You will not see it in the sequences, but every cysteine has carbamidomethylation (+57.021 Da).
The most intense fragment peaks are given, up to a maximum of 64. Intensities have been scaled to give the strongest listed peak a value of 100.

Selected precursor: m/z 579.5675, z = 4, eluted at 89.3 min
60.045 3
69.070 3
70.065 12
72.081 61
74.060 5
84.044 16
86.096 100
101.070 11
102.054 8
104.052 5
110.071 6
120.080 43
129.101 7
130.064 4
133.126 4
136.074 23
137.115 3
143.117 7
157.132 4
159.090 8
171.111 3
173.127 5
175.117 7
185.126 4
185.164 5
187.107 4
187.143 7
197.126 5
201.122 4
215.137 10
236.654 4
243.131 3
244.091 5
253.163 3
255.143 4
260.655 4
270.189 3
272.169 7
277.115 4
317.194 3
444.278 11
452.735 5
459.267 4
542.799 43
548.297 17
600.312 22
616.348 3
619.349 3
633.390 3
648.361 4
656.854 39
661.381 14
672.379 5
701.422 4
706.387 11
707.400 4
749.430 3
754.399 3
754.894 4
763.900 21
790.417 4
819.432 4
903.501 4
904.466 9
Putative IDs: {"IRFMLQDVLDLRGSNWVPR": 0.99}
Modifications: none
Formula: C104H167N31O27S
Precursor error: +1.7 ppm
Backbone bonds with an ion: 10 of 18
From protein: Eukaryotic translation initiation factor 4 gamma 1 (EIF4G1, Q04637)
Location: 975-993
Peak labels:
86.096: imm(L/I)
72.081: imm(V)
542.799: y9 2+
120.080: imm(F)
656.854: y11 2+
600.312: y10 2+
763.900: y13 2+
548.297: b4
84.044: imm(Q-NH3)
661.381: b5
70.065: imm(P)
101.070: imm(Q)
706.387: y12 2+
904.466: b7
159.090: imm(W)
272.169: y2
175.117: y1
197.126: internal VP
452.735: b7 2+
244.091: internal QD
104.052: imm(M)
255.143: y2-NH3
754.894: y13-H2O 2+
253.163: b2-NH3
270.189: b2
60.045: imm(S)

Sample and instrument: Organism of origin: Homo sapiens. The digesting enzyme was trypsin. Ion dissociation was performed by HCD.